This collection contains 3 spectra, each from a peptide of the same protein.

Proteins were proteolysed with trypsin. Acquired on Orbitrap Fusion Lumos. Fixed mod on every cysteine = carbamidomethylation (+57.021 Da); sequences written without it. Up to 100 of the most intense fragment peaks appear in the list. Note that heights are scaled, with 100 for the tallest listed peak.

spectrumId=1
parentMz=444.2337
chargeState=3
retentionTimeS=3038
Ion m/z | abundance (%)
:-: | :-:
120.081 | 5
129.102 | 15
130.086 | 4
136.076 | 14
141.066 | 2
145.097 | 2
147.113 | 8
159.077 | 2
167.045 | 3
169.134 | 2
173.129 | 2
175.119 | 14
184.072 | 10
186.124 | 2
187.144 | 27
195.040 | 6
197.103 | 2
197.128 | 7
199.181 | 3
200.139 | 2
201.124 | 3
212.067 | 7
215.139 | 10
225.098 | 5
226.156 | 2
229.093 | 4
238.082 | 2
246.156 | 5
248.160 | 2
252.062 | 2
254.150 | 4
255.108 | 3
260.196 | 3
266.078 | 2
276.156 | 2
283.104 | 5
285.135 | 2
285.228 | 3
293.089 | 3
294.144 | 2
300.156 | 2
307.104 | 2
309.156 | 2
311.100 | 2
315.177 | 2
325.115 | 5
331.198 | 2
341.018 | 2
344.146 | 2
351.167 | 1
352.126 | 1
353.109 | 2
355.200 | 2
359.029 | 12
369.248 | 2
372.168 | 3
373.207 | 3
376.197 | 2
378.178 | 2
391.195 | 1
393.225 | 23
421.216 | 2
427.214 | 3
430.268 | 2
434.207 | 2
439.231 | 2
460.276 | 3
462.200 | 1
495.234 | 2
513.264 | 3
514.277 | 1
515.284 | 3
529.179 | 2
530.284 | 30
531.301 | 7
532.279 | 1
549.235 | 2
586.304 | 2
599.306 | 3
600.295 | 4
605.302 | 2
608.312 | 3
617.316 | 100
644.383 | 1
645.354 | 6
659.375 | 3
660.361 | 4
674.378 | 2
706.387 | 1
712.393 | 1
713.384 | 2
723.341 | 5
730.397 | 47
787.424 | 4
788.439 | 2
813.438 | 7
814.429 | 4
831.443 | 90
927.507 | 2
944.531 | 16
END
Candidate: NNGTITISHFAR, probability 99%
Fragment ions:
* 120.08 = imm(F)
* 141.07 = GT-H2O internal
* 159.08 = GT internal
* 173.13 = IS-CO internal
* 175.12 = y1
* 187.14 = TI-CO internal
* 197.10 = SH-CO internal
* 197.13 = TI-H2O internal
* 201.12 = IS internal
* 212.07 = b2-NH3
* 215.14 = TI internal
* 225.10 = SH internal
* 229.09 = b2
* 246.16 = y2
* 285.14 = HF internal
* 300.16 = y5-H2O 2+
* 372.17 = SHF internal
* 373.21 = GTIT internal
* 376.20 = y3-NH3
* 393.23 = y3
* 439.23 = TISH internal
* 530.28 = y4
* 599.31 = y5-H2O
* 600.30 = y5-NH3
* 617.32 = y5
* 712.39 = y6-H2O
* 730.40 = y6
* 813.44 = y7-H2O
* 814.43 = y7-NH3
* 831.44 = y7
* 927.51 = y8-NH3
* 944.53 = y8

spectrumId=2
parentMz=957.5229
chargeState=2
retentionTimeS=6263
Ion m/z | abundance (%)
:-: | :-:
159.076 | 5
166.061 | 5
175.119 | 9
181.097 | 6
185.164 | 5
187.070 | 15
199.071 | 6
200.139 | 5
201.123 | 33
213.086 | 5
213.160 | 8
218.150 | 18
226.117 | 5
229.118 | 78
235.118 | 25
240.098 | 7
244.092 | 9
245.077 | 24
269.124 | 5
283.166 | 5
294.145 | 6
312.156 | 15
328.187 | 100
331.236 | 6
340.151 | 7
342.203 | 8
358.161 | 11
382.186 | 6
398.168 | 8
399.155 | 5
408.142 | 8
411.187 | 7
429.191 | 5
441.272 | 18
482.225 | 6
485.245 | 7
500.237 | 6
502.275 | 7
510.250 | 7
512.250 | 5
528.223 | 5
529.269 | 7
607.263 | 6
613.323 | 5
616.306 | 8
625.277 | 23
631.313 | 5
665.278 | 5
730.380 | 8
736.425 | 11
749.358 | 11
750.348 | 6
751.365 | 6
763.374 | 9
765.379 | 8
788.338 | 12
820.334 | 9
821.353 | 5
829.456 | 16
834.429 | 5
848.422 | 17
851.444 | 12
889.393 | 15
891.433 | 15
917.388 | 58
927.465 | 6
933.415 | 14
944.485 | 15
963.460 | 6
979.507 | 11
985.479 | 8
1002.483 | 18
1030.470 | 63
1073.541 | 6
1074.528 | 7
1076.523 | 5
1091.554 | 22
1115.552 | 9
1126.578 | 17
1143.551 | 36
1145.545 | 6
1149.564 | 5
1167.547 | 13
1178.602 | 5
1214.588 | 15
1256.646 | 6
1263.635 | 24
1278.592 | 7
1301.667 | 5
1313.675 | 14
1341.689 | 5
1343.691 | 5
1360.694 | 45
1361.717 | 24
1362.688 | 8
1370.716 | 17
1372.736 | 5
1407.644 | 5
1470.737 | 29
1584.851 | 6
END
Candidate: DLVLLPHFQDYEIIAK, probability 99%
Fragment ions:
* 200.14 = y2-H2O
* 201.12 = a2
* 218.15 = y2
* 229.12 = b2
* 328.19 = b3
* 331.24 = y3
* 382.19 = PHF internal
* 408.14 = DYE internal
* 441.27 = b4
* 510.25 = PHFQ internal
* 528.22 = HFQD internal
* 625.28 = PHFQD internal
* 736.43 = y6
* 788.34 = PHFQDY internal
* 834.43 = y7-NH3
* 851.44 = y7
* 979.51 = y8
* 1126.58 = y9
* 1178.60 = b10
* 1263.64 = y10
* 1341.69 = b11
* 1360.69 = y11
* 1470.74 = b12

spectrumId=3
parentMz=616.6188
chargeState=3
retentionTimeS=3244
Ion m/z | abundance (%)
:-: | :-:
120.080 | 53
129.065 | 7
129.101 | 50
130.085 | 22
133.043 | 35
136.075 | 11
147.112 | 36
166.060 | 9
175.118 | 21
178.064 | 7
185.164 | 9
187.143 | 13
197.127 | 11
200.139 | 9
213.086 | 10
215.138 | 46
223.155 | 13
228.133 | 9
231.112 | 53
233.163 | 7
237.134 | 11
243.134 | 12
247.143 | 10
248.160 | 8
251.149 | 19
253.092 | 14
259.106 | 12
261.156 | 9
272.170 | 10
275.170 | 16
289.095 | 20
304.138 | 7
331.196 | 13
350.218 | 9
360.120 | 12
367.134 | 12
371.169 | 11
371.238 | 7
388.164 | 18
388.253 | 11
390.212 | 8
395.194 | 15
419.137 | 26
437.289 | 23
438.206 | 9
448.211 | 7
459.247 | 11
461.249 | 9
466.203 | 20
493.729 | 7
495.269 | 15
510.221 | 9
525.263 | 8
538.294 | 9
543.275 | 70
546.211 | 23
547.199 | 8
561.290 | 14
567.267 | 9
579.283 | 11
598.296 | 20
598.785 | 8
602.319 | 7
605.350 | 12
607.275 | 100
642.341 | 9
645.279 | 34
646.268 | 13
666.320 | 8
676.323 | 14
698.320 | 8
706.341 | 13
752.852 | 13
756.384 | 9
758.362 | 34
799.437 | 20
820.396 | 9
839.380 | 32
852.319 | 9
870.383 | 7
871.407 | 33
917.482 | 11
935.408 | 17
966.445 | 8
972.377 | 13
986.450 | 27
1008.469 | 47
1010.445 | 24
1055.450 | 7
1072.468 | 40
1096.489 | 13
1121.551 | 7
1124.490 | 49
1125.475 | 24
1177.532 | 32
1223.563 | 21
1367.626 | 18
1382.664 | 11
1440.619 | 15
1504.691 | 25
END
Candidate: QFCQVIHDNVPDM[+15.9949]TK, probability 99%
Fragment ions:
* 120.08 = imm(F)
* 129.10 = y1-H2O
* 130.09 = y1-NH3
* 133.04 = imm(C(cam))
* 147.11 = y1
* 248.16 = y2
* 259.11 = b2-NH3
* 304.14 = y5 2+
* 331.20 = y3-CH4SO
* 350.22 = VIH internal
* 360.12 = PDM[+15.9949] internal
* 367.13 = HDN internal
* 388.16 = CQV internal
* 395.19 = y3
* 419.14 = b3-NH3
* 448.21 = b7-H2O 2+
* 466.20 = HDNV internal
* 510.22 = y4
* 543.28 = y5-CH4SO
* 546.21 = b4-H2O
* 547.20 = b4-NH3
* 607.28 = y5
* 642.34 = y6-CH4SO
* 645.28 = b5-H2O
* 646.27 = b5-NH3
* 706.34 = y6
* 756.38 = y7-CH4SO
* 758.36 = b6-H2O
* 871.41 = y8-CH4SO
* 935.41 = y8
* 1008.47 = y9-CH4SO
* 1010.45 = b8-H2O
* 1055.45 = y9-NH3
* 1072.47 = y9
* 1121.55 = y10-CH4SO
* 1124.49 = b9-H2O
* 1125.48 = b9-NH3
* 1223.56 = b10-H2O

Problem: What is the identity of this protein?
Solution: EF-hand domain-containing protein (g.40044, A0A1B6FWI5, Cuerna arida).

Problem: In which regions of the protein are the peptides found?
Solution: QFCQVIHDNVPDMTK (112-126), DLVLLPHFQDYEIIAK (168-183), NNGTITISHFAR (184-195).

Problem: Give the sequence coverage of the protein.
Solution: Of 371 residues, they cover 43 (12%).